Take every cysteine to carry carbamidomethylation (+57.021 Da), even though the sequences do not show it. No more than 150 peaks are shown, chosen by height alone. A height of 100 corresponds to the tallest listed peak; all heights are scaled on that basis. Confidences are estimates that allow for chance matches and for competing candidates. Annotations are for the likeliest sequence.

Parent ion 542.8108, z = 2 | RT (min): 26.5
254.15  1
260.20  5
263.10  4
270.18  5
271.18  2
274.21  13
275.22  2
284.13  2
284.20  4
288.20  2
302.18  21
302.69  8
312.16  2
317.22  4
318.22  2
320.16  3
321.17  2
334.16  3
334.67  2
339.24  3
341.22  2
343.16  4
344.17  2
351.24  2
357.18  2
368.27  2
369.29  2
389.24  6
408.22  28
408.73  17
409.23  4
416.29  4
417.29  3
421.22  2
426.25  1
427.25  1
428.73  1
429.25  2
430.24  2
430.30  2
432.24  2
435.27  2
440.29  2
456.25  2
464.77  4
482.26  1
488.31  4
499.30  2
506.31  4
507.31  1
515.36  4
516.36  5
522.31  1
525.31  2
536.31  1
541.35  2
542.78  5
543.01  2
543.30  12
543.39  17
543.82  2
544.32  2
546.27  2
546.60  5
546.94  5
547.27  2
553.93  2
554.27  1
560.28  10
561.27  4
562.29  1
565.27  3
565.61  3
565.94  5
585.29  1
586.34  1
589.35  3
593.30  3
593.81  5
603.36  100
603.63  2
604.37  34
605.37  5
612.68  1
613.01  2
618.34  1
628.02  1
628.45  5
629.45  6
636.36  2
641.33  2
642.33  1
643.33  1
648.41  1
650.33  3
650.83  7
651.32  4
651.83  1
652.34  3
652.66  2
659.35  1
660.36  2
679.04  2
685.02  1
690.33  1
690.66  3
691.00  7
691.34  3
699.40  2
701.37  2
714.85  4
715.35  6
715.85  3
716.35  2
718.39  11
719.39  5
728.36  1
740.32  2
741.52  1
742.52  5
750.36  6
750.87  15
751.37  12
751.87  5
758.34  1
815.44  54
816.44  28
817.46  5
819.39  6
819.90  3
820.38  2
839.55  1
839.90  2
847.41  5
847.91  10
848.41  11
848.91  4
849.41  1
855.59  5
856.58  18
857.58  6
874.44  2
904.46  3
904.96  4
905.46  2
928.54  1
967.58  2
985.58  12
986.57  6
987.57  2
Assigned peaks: [(288.20, "y2 +IR"), (435.27, "y3 +F"), (506.31, "y4 +A"), (603.36, "y5 +P"), (302.18, "y5(2+)"), (718.39, "y6 +D"), (815.44, "y7 +P"), (408.22, "y7(2+)"), (464.77, "y8(2+) +L"), (270.18, "b3 +VGL"), (482.26, "b5 +PD"), (271.18, "y2-17"), (586.34, "y5-17"), (701.37, "y6-17"), (456.25, "y8-17(2+)"), (641.33, "int PDPAFI"), (302.69, "y5(2+) M+1"), (408.73, "y7(2+) M+1"), (409.23, "y7(2+) M+2"), (604.37, "y5 M+1"), (605.37, "y5 M+2"), (642.33, "int PDPAFI M+1"), (719.39, "y6 M+1"), (816.44, "y7 M+1")]
Assignment: VGLPDPAFIR, probability 0.99
Modifications: none; Calculated monoisotopic mass: 1083.6077 Da; Mass error: -0.6 ppm; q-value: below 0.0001; Organism: Myxococcus xanthus; Observed mass: 1083.607 Da; Residues whose order the peaks leave open: V1-G2, I9-R10
Likely also present: VENLLVVGIK/2 at m/z 542.34, with y2 260.20, y3 317.22, b3 343.16, y4 416.29, y5 515.36, y7 741.52

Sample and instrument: Species: Myxococcus xanthus. The sample: material: cells; treatment: biotin 100 µM and cephalexin 35 µg/ml; time: 4 h; medium: 1% CTT liquid medium; extract: streptavidin enrichment of biotinylated proteins, on-bead tryptic digest. Proteins were digested with trypsin. Instrument: Orbitrap Exploris 480; fragmentation: HCD.